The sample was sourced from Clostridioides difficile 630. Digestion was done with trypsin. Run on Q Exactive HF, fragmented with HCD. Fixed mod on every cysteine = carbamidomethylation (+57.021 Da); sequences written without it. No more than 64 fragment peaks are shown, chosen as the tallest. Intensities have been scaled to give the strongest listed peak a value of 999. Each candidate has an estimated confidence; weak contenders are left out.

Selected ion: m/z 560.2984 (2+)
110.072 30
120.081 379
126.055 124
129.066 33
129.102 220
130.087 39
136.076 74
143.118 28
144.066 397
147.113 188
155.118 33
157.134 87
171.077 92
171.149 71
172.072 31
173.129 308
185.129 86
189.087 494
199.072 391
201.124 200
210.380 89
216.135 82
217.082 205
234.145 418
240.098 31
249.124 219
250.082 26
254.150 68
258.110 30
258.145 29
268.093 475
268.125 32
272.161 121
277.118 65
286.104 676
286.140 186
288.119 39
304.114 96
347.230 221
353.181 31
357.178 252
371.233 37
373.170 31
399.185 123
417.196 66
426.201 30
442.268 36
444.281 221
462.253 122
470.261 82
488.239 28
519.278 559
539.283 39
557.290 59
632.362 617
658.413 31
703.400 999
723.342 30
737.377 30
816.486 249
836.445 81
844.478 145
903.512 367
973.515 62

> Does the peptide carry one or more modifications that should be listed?
The answer is no.

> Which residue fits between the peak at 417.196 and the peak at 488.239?
Observed 71.043, residue mass 71.037, matched to alanine (A).

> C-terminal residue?
Lysine (K)

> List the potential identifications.
1. DTSLALGDISK (confident)

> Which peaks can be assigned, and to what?
147.113 is y(1) | 234.145 is y(2) | 347.230 is y(3) | 462.253 is y(4) | 519.278 is y(5) | 632.362 is y(6) | 703.400 is y(7) | 816.486 is y(8) | 903.512 is y(9) | 217.082 is b(2) | 304.114 is b(3) | 417.196 is b(4) | 488.239 is b(5) | 129.102 is y(1)-H2O | 130.087 is y(1)-NH3 | 216.135 is y(2)-H2O | 199.072 is b(2)-H2O | 286.104 is b(3)-H2O | 399.185 is b(4)-H2O | 189.087 is a(2) | 157.134 is int(LA-CO) | 173.129 is int(SL-CO) | 185.129 is int(LA) | 201.124 is int(SL) | 254.150 is int(SLA-H2O) | 272.161 is int(SLA) | 286.140 is int(LGD) | 357.178 is int(ALGD) | 373.170 is int(GDIS)

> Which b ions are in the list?
b2, b3, b4 and b5.

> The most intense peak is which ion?
That peak, m/z 703.400, is y(7): the last 7 residues (ALGDISK), charge 1+.